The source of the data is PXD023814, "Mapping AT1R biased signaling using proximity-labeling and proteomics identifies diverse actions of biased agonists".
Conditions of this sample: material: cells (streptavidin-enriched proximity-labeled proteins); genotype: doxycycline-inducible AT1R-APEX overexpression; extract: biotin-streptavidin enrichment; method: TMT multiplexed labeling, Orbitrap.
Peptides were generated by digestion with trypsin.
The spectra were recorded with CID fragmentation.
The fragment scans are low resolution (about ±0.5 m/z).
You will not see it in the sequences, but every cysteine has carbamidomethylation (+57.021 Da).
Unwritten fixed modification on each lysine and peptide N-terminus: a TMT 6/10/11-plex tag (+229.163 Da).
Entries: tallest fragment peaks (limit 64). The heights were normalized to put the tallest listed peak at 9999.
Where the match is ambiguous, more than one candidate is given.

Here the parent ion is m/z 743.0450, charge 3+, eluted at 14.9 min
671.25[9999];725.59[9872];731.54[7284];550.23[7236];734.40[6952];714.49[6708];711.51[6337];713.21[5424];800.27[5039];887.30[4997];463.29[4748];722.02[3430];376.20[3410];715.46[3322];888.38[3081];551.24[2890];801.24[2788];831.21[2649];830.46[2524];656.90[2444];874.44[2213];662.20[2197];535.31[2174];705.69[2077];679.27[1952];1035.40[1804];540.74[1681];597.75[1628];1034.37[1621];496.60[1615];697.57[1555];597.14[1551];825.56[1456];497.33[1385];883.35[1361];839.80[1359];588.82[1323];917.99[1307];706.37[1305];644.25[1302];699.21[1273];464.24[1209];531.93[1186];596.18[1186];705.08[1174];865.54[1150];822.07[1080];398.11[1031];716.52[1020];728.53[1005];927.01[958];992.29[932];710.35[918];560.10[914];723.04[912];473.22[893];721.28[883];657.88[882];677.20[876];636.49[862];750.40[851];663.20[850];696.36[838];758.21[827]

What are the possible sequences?
PAHSQNQSNFSSYSSK - 0.99

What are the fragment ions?
y1 376.20
y2 463.29
y3 550.23
y4 713.21
y5 800.27
y6 887.30
y7 1034.37
b2 398.11
b3 535.31
b5 750.40
b7 992.29
b9²⁺ 597.14
b10²⁺ 671.25
b11²⁺ 714.49
y2 isotope 464.24
y3 isotope 551.24
y5 isotope 801.24
y6 isotope 888.38

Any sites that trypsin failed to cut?
Missed sites: 0.

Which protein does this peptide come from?
Tight junction protein 1 (TJP1, Q07157), residues 1386 to 1401.

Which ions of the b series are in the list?
b2, b3, b5, b7, b9, b10 and b11.